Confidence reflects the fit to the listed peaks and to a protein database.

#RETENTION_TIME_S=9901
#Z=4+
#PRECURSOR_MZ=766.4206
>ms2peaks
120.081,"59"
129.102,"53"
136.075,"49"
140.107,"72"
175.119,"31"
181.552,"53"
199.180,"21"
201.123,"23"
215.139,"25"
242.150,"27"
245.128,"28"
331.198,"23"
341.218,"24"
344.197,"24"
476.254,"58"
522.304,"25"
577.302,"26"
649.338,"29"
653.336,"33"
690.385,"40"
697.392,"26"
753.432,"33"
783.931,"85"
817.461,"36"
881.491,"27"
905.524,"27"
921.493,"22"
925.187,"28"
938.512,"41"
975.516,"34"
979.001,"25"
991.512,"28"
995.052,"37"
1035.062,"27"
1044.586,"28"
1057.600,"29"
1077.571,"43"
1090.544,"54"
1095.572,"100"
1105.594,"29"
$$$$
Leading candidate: LKEFMPPGLQELIPFVKPAPIEQEPSK
Conf.: 60%
Next best: none
Measured neutral mass: 3061.653 Da
Ion assignments: y10 = 1095.572 | y14^2 = 783.931 | imm F = 120.081 | y1-18 = 129.102 | y10-18 = 1077.571 | b5 = 649.338 | internal-PFV = 344.197 | y3 = 331.198

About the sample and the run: Species listed for the study: Escherichia coli and Homo sapiens. Digestion protease: trypsin. MS/MS on Orbitrap Eclipse, fragmentation by HCD.